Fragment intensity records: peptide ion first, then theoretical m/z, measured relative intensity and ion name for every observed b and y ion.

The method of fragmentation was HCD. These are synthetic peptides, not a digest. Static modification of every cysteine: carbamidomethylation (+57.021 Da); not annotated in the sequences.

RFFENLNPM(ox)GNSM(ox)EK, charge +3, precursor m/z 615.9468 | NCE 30
[
- 147.113(0.06) [y1]
- 212.099(0.02) [y3^2+]
- 276.155(0.02) [y2]
- 304.177(0.01) [b2]
- 347.669(0.02) [b5^2+]
- 404.211(0.04) [b6^2+]
- 414.665(0.01) [y7^2+]
- 423.191(0.02) [y3]
- 451.245(0.09) [b3]
- 463.191(1.00) [y8^2+]
- 510.223(0.02) [y4]
- 520.213(0.02) [y9^2+]
- 580.288(0.12) [b4]
- 624.266(0.01) [y5]
- 681.287(0.20) [y6]
- 694.331(0.58) [b5]
- 807.415(0.36) [b6]
- 828.323(0.10) [y7]
- 921.458(0.59) [b7]
- 925.375(0.40) [y8]
- 1039.418(0.02) [y9]
]

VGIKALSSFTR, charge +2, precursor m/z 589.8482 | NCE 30
[
- 157.097(0.03) [b2]
- 175.119(0.07) [y1]
- 270.181(0.07) [b3]
- 276.167(0.02) [y2]
- 398.276(0.10) [b4]
- 423.235(0.02) [y3]
- 455.261(0.72) [y8^2+]
- 469.313(0.20) [b5]
- 502.792(0.01) [b10^2+]
- 510.267(0.10) [y4]
- 511.803(0.17) [y9^2+]
- 540.314(0.37) [y10^2+]
- 582.397(0.12) [b6]
- 597.299(0.44) [y5]
- 669.429(0.02) [b7]
- 710.383(0.49) [y6]
- 756.461(0.01) [b8]
- 781.420(1.00) [y7]
- 903.530(0.01) [b9]
- 909.515(0.28) [y8]
- 1004.578(0.01) [b10]
- 1022.599(0.02) [y9]
- 1079.621(0.02) [y10]
]

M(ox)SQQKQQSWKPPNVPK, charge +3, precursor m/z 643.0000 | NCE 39
[
- 147.113(0.35) [y1]
- 235.075(0.10) [b2]
- 244.166(1.00) [y2]
- 343.234(0.06) [y3]
- 363.133(0.12) [b3]
- 374.176(0.02) [b6^2+]
- 457.277(0.03) [y4]
- 491.192(0.06) [b4]
- 554.330(0.15) [y5]
- 619.287(0.04) [b5]
- 651.382(0.87) [y6]
- 747.345(0.06) [b6]
- 779.477(0.09) [y7]
- 792.883(0.02) [b13^2+]
- 875.404(0.04) [b7]
- 962.436(0.02) [b8]
- 965.557(0.02) [y8]
- 1052.589(0.04) [y9]
- 1148.515(0.02) [b9]
]

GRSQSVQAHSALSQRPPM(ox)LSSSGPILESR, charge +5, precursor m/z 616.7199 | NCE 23
[
- 175.119(0.06) [y1]
- 252.642(0.14) [y4^2+]
- 262.151(0.15) [y2]
- 357.711(0.66) [y6^2+]
- 386.222(0.16) [y7^2+]
- 391.194(0.58) [y3]
- 407.712(0.02) [b8^2+]
- 429.738(0.04) [y8^2+]
- 476.241(0.04) [b9^2+]
- 504.278(1.00) [y4]
- 531.945(0.03) [b15^3+]
- 555.276(0.08) [b11^2+]
- 564.296(0.07) [b16^3+]
- 573.312(0.04) [y11^2+]
- 611.818(0.06) [b12^2+]
- 615.321(0.03) [b6]
- 645.659(0.11) [b18^3+]
- 683.353(0.15) [b19^3+]
- 712.364(0.13) [b20^3+]
- 714.414(0.16) [y6]
- 719.363(0.05) [b14^2+]
- 741.375(0.16) [b21^3+]
- 770.385(0.13) [b22^3+]
- 789.393(0.91) [b23^3+]
- 797.414(0.07) [b15^2+]
- 859.438(0.17) [b25^3+]
]

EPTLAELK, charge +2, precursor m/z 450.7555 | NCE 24
[
- 147.113(0.19) [y1]
- 227.103(0.02) [b2]
- 260.197(0.26) [y2]
- 337.708(0.16) [y6^2+]
- 386.234(0.07) [y7^2+]
- 389.239(0.24) [y3]
- 441.234(0.02) [b4]
- 460.277(1.00) [y4]
- 573.361(0.21) [y5]
- 674.408(0.43) [y6]
]

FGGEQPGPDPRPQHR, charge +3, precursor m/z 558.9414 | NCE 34
[
- 175.119(0.09) [y1]
- 205.097(0.05) [b2]
- 262.119(0.04) [b3]
- 391.161(0.03) [b4]
- 395.725(1.00) [y6^2+]
- 519.220(0.01) [b5]
- 530.276(0.03) [y9^2+]
- 537.289(0.07) [y4]
- 578.802(0.29) [y10^2+]
- 642.831(0.02) [y11^2+]
- 707.353(0.02) [y12^2+]
- 735.863(0.03) [y13^2+]
- 764.374(0.08) [y14^2+]
- 790.443(0.10) [y6]
]

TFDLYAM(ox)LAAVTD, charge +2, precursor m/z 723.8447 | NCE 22
[
- 134.045(0.08) [y1]
- 235.092(1.00) [y2]
- 334.161(0.11) [y3]
- 405.198(0.06) [y4]
- 476.235(0.10) [y5]
- 477.234(0.11) [b4]
- 589.319(0.08) [y6]
- 640.298(0.07) [b5]
- 971.454(0.09) [b8]
- 1042.491(0.16) [b9]
- 1113.529(0.29) [b10]
- 1212.597(0.15) [b11]
]

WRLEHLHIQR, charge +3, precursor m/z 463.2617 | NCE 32
[
- 175.119(0.31) [y1]
- 277.164(0.77) [y4^2+]
- 303.178(0.22) [y2]
- 333.706(0.20) [y5^2+]
- 343.188(0.05) [b2]
- 361.690(0.42) [b5^2+]
- 402.235(0.11) [y6^2+]
- 416.262(0.86) [y3]
- 418.232(0.08) [b6^2+]
- 456.272(0.03) [b3]
- 486.762(0.17) [b7^2+]
- 523.299(0.07) [y8^2+]
- 543.304(0.02) [b8^2+]
- 553.320(1.00) [y4]
- 585.314(0.38) [b4]
- 601.349(0.03) [y9^2+]
- 607.333(0.04) [b9^2+]
- 666.405(0.17) [y5]
- 722.373(0.69) [b5]
- 803.464(0.02) [y6]
- 835.457(0.34) [b6]
]

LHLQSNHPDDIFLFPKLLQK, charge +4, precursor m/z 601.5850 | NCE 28
[
- 147.113(0.16) [y1]
- 251.150(0.85) [b2]
- 275.171(0.02) [y2]
- 363.747(0.46) [y6^2+]
- 364.234(0.26) [b3]
- 388.255(0.02) [y3]
- 415.717(0.18) [b7^2+]
- 437.281(0.13) [y7^2+]
- 492.293(0.03) [b4]
- 493.823(0.03) [y8^2+]
- 501.340(0.06) [y4]
- 521.757(0.02) [b9^2+]
- 525.304(0.35) [y13^3+]
- 567.358(0.03) [y9^2+]
- 570.991(0.05) [y14^3+]
- 579.270(0.16) [b10^2+]
- 592.302(0.02) [b15^3+]
- 623.900(0.01) [y10^2+]
- 629.434(0.04) [y5]
- 635.812(0.32) [b11^2+]
- 638.016(0.07) [y16^3+]
- 672.695(0.03) [b17^3+]
- 680.702(0.11) [y17^3+]
- 693.368(0.07) [b6]
- 709.347(0.63) [b12^2+]
- 718.397(1.00) [y18^3+]
- 726.487(0.56) [y6]
- 738.927(0.02) [y12^2+]
- 753.076(0.02) [b19^3+]
- 764.083(0.07) [y19^3+]
- 765.889(0.37) [b13^2+]
- 787.453(0.29) [y13^2+]
- 830.427(0.10) [b7]
- 839.423(0.11) [b14^2+]
- 873.556(0.11) [y7]
- 956.520(0.04) [y16^2+]
- 986.640(0.04) [y8]
- 1270.617(0.01) [b11]
]

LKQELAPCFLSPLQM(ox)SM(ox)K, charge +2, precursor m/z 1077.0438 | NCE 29
[
- 242.186(0.11) [b2]
- 370.245(0.11) [b3]
- 381.180(0.08) [y3]
- 499.287(0.10) [b4]
- 528.216(0.07) [y4]
- 612.372(0.17) [b5]
- 656.274(0.06) [y5]
- 683.409(0.71) [b6]
- 735.843(0.04) [y12^2+]
- 866.411(0.24) [y7]
- 940.492(0.04) [b8]
- 953.443(0.19) [y8]
- 1020.502(0.05) [y17^2+]
- 1066.527(0.07) [y9]
- 1087.560(0.05) [b9]
- 1200.645(0.12) [b10]
- 1287.677(0.15) [b11]
- 1373.626(0.05) [y11]
- 1470.679(1.00) [y12]
- 1541.716(0.25) [y13]
- 1654.800(0.06) [y14]
- 1783.843(0.04) [y15]
]

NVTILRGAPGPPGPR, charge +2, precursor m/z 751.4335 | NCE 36
[
- 175.119(0.39) [y1]
- 214.119(0.58) [b2]
- 272.172(0.04) [y2]
- 315.166(0.31) [b3]
- 426.246(0.06) [y4]
- 428.250(0.13) [b4]
- 481.270(0.07) [y10^2+]
- 523.299(0.17) [y5]
- 537.812(0.05) [y11^2+]
- 580.320(0.06) [y6]
- 594.354(0.05) [y12^2+]
- 677.373(0.75) [y7]
- 697.436(0.18) [b6]
- 748.410(0.18) [y8]
- 754.457(0.04) [b7]
- 805.432(1.00) [y9]
- 825.494(0.30) [b8]
- 979.568(0.66) [b10]
- 1076.621(0.13) [b11]
- 1230.695(0.18) [b13]
]

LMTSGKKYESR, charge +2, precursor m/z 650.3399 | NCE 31
[
- 175.119(0.13) [y1]
- 245.132(0.28) [b2]
- 262.151(0.55) [y2]
- 346.180(0.08) [b3]
- 434.238(0.11) [y7^2+]
- 477.754(0.31) [y8^2+]
- 519.768(0.05) [b9^2+]
- 528.278(1.00) [y9^2+]
- 554.257(0.31) [y4]
- 593.798(0.78) [y10^2+]
- 682.352(0.39) [y5]
- 810.447(0.09) [y6]
- 867.468(0.24) [y7]
- 954.500(0.32) [y8]
- 1038.529(0.28) [b9]
- 1055.548(0.66) [y9]
- 1186.589(0.05) [y10]
]

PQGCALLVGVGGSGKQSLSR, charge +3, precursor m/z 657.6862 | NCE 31
[
- 175.119(0.26) [y1]
- 226.119(0.77) [b2]
- 262.151(0.12) [y2]
- 283.140(0.68) [b3]
- 388.225(0.05) [y7^2+]
- 431.741(0.14) [y8^2+]
- 443.171(0.12) [b4]
- 460.251(0.23) [y9^2+]
- 462.267(0.11) [y4]
- 488.762(0.54) [y10^2+]
- 514.208(0.14) [b5]
- 538.296(0.22) [y11^2+]
- 566.807(0.68) [y12^2+]
- 590.326(0.26) [y5]
- 616.341(0.42) [y13^2+]
- 627.292(0.49) [b6]
- 672.883(0.28) [y14^2+]
- 729.425(0.16) [y15^2+]
- 740.376(0.43) [b7]
- 755.396(0.08) [b16^2+]
- 764.944(0.18) [y16^2+]
- 775.442(0.19) [y7]
- 839.444(0.19) [b8]
- 844.959(0.13) [y17^2+]
- 862.474(0.11) [y8]
- 873.470(0.82) [y18^2+]
- 896.466(0.32) [b9]
- 919.496(0.30) [y9]
- 937.499(0.27) [y19^2+]
- 976.517(1.00) [y10]
- 1075.585(0.17) [y11]
- 1132.607(0.61) [y12]
- 1231.675(0.29) [y13]
- 1344.759(0.10) [y14]
]